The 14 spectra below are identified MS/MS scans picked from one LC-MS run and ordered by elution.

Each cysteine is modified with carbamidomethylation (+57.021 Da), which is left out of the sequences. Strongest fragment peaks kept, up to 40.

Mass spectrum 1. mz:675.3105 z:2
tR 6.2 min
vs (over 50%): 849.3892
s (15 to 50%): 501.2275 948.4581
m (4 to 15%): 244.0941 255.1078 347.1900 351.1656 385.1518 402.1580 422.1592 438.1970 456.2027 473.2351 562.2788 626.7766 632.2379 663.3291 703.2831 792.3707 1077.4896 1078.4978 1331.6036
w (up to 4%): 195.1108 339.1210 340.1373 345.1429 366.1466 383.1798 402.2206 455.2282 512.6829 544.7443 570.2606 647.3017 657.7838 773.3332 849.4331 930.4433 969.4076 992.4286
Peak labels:
b3-18 255.1078
y3 347.1900
b4 402.1580
a5 473.2351
b5 501.2275
y5 562.2788
y6 663.3291
y7 792.3707
y8 849.3892
y9-18 930.4433
y9 948.4581
y10 1077.4896
Peptide matches:
1. GTNEVGETSQEAK (99%)
Modifications: none | Measured neutral mass: 1348.606 Da

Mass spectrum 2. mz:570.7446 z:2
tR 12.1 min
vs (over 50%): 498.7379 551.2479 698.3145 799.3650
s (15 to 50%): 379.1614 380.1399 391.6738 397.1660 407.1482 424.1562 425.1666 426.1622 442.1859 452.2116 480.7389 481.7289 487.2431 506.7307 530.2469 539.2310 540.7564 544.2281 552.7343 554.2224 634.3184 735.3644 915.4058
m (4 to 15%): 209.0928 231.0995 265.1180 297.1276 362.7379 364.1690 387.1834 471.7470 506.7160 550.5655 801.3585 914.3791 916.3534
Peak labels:
b2-18 209.0928
y3-17 387.1834
y6-17(2+) 391.6738
internal FM(+15.99)E 424.1562
b4-18 425.1666
y4 551.2479
y5-64 634.3184
y5 698.3145
y6-64 735.3644
y6 799.3650
y7 914.3791
Peptide matches:
1. EPDTFM(+15.99)EQK (99%)
Modifications: oxidation on M6 | Source protein: Cadherin-1 (CDH1, Q6R8F2) | Position in protein: 512-520 | Measured neutral mass: 1139.475 Da

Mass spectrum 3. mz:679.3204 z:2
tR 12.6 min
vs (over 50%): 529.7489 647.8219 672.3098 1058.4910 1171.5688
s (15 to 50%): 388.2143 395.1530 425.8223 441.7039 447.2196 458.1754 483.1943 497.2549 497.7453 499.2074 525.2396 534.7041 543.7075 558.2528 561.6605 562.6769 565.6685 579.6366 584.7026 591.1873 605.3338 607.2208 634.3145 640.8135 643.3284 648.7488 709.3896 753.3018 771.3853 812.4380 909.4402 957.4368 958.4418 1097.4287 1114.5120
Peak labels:
y4 388.2143
y8-18(2+) 441.7039
y10-64(2+) 497.7453
b10-18(2+) 525.2396
y10(2+) 529.7489
y6 672.3098
y7 771.3853
y9 957.4368
y10 1058.4910
y11 1171.5688
Peptide matches:
1. GEITGEVHM(+15.99)PSGK (99%)
Modifications: oxidation on M9 | Source protein: Filamin B (FLNB, E1BKX7) | Position in protein: 1789-1801 | Measured neutral mass: 1356.626 Da

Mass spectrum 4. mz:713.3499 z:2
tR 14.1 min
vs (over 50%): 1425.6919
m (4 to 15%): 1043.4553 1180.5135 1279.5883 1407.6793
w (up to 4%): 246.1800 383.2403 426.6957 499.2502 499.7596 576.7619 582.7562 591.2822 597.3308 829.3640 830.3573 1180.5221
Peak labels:
y2 246.1800
y3 383.2403
y8(2+) 499.2502
y5 597.3308
b7 829.3640
b9 1043.4553
b10 1180.5221
b11 1279.5883
precursor 1425.6919
Peptide matches:
1. AELDREDVDHVK (90%)
Modifications: none | Source protein: Cadherin-1 (CDH1, Q6R8F2) | Position in protein: 546-557 | Measured neutral mass: 1424.685 Da

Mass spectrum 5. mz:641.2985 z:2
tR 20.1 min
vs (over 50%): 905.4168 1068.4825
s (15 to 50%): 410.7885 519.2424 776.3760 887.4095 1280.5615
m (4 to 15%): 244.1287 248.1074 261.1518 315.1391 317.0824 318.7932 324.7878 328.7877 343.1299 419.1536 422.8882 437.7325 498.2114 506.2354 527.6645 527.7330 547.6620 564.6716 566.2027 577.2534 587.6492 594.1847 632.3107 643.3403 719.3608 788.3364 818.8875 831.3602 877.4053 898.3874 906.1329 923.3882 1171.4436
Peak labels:
y2-17 244.1287
y2 261.1518
y4 519.2424
y6 719.3608
y7 776.3760
y8-18 887.4095
y8 905.4168
y9 1068.4825
Peptide matches:
1. NVYEGSIEENK (99%)
Modifications: none | Source protein: Desmoglein 2 (DSG2, A0AAA9RYG1) | Position in protein: 356-366 | Measured neutral mass: 1280.582 Da

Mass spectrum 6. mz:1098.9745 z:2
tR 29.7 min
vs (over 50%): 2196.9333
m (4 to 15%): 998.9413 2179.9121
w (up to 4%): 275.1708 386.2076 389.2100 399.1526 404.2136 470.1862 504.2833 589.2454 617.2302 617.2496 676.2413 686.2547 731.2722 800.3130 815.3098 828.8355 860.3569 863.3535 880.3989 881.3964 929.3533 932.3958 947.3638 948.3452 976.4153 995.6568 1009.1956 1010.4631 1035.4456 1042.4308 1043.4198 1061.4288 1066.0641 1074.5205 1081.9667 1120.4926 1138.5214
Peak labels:
y2 275.1708
y3-18 386.2076
y3 404.2136
b5-18 470.1862
a6 589.2454
b6 617.2496
b7 731.2722
b8-18 800.3130
y7 880.3989
b9-18 929.3533
b9 947.3638
y17(2+) 998.9413
b10-18 1042.4308
b10-17 1043.4198
y9-17 1120.4926
precursor 2196.9333
Peptide matches:
1. EAASEENSELEQEM(+15.99)TVEQK (90%)
Modifications: oxidation on M14 | Source protein: Nucleolar RNA helicase 2 (DDX21, A4FV23) | Position in protein: 167-185 | Measured neutral mass: 2195.934 Da

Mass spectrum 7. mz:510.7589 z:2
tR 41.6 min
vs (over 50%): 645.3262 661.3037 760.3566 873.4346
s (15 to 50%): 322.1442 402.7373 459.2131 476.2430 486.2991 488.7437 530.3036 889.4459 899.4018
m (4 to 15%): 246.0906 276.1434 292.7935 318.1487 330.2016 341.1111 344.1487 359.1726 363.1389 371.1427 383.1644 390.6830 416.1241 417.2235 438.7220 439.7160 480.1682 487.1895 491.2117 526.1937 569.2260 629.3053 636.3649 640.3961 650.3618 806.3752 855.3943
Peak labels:
y4 417.2235
b4 491.2117
y5 530.3036
y6 645.3262
y7 760.3566
y8 873.4346
Peptide matches:
1. FLDDLGNAR (99%)
Modifications: none | Source protein: BAG family molecular chaperone regulator 2 (BAG2, Q3ZBG5) | Position in protein: 124-132 | Measured neutral mass: 1019.503 Da

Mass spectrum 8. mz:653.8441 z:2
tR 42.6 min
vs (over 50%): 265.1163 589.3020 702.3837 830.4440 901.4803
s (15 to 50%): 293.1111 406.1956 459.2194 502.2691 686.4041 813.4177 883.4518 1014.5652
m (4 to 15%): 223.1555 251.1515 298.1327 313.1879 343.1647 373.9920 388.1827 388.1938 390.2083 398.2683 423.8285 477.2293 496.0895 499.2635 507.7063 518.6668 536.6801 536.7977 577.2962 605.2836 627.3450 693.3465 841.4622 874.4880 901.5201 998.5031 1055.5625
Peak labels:
a2 265.1163
b2 293.1111
internal LAQ 313.1879
b3-18 388.1827
b3 406.1956
b4-18 459.2194
b4 477.2293
y4 502.2691
a5 577.2962
y5 589.3020
b5 605.2836
y6 702.3837
y7-17 813.4177
y7 830.4440
y8 901.4803
y9 1014.5652
Peptide matches:
1. EYLAQLSNNVR (99%)
Modifications: none | Source protein: Divergent protein kinase domain 2A (DIPK2A, E1BNC4) | Position in protein: 420-430 | Measured neutral mass: 1305.674 Da

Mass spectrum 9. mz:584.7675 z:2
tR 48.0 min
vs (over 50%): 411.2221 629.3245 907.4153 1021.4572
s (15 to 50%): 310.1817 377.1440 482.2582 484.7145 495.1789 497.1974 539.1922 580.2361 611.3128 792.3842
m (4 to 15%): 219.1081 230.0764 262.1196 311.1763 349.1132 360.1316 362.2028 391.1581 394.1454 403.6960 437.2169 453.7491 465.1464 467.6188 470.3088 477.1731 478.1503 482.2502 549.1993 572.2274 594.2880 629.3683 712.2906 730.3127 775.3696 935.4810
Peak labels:
internal ND 230.0764
b2 262.1196
b3 377.1440
y3 411.2221
y4 482.2582
internal DYFA 497.1974
y5-18 611.3128
y5 629.3245
y6-17 775.3696
y6 792.3842
y7 907.4153
y8 1021.4572
Peptide matches:
1. FNDYFATYK (99%)
Modifications: none | Measured neutral mass: 1167.520 Da

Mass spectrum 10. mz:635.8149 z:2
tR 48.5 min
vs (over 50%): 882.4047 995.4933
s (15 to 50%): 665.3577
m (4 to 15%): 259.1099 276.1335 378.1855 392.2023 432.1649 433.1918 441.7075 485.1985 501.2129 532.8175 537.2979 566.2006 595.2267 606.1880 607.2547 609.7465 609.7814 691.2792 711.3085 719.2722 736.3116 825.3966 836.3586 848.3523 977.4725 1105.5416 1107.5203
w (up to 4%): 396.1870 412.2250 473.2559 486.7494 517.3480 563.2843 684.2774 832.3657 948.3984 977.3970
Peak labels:
b2-17 259.1099
b2 276.1335
y7-17(2+) 433.1918
y7(2+) 441.7075
y4 537.2979
internal CQNY 566.2006
y5 665.3577
y6 825.3966
b7 848.3523
y7 882.4047
y8 995.4933
Peptide matches:
1. FQIGCQNYLK (99%)
Modifications: only the fixed ones | Source protein: Glutamyl aminopeptidase (ENPEP, Q32LQ0) | Position in protein: 500-509 | Measured neutral mass: 1269.615 Da

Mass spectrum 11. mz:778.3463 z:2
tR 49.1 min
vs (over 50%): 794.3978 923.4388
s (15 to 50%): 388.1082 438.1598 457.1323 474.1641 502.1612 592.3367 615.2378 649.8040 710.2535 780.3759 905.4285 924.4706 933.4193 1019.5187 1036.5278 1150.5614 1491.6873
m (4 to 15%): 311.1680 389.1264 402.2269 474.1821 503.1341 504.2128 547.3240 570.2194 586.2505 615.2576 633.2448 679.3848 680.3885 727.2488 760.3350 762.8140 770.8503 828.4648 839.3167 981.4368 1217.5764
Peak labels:
b3-18 388.1082
b4-18 502.1612
b4-17 503.1341
y5 592.3367
b5-18 615.2378
b5 633.2448
y6 679.3848
y7 794.3978
y8-18 905.4285
y8 923.4388
y9-17 1019.5187
y9 1036.5278
y10 1150.5614
Peptide matches:
1. EEM(+15.99)NLEDSANFIK (99%)
Modifications: oxidation on M3 | Source protein: Calcium-transporting ATPase (ATP2A2, A0AAA9T933) | Position in protein: 573-585 | Measured neutral mass: 1554.678 Da

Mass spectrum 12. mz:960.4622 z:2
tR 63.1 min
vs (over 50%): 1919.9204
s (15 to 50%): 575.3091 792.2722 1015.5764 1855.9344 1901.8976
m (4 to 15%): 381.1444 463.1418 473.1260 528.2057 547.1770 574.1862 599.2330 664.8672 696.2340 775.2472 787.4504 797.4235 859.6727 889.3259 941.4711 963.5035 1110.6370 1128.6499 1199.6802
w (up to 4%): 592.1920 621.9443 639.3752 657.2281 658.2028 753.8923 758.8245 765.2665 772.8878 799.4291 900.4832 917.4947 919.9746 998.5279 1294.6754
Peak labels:
b4 463.1418
b5-18 574.1862
y5 575.3091
b5 592.1920
b6-64 657.2281
y12(2+) 664.8672
y7 787.4504
b7 792.2722
y9-17 998.5279
y9 1015.5764
y10-18 1110.6370
y10 1128.6499
y11 1199.6802
Peptide matches:
1. EEM(+15.99)GEEAIVELVENGKK (90%)
Modifications: oxidation on M3 | Source protein: Myosin-9 (MYH9, F1MQ37) | Position in protein: 48-64 | Measured neutral mass: 1918.910 Da

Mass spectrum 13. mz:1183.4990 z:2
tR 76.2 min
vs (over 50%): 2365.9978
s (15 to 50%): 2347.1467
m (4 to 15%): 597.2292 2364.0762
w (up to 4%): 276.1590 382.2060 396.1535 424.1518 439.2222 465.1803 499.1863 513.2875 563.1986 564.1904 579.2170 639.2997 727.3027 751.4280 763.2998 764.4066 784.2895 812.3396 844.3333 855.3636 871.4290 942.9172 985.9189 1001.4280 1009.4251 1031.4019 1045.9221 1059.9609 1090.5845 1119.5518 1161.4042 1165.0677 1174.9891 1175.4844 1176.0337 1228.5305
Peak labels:
y2 276.1590
b3 396.1535
y3 439.2222
b4-18 465.1803
b5-18 579.2170
b5 597.2292
y5 639.2997
b7-18 763.2998
y7 855.3636
y17(2+) 985.9189
precursor-17(2+) 1174.9891
precursor-17(2+) M+1 1175.4844
y10 1228.5305
precursor 2365.9978
Peptide matches:
1. M(+15.99)TFSNPSELDELMSEEAYEK (90%)
Modifications: oxidation on M1 | Measured neutral mass: 2364.983 Da

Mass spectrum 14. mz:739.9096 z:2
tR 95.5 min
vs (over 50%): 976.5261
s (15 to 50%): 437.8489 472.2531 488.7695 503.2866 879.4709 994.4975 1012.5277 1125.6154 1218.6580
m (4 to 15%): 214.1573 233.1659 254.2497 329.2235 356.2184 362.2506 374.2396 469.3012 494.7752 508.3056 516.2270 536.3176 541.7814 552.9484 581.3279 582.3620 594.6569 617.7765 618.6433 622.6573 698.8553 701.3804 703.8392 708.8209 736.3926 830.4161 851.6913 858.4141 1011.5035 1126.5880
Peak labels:
a2 233.1659
b3 374.2396
y8(2+) 488.7695
b4 503.2866
y4 508.3056
y7 879.4709
y8 976.5261
y10 1218.6580
Peptide matches:
1. LFIEPLEEFLTK (90%)
Modifications: none | Source protein: Conserved oligomeric Golgi complex subunit 3 (COG3, E1BGA6) | Position in protein: 710-721 | Measured neutral mass: 1477.805 Da

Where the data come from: The analysed material came from Bos taurus. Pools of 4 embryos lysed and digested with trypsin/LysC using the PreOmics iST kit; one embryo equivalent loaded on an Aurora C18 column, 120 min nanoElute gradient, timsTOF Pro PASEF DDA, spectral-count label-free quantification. Digestion protease: trypsin. Run on timsTOF.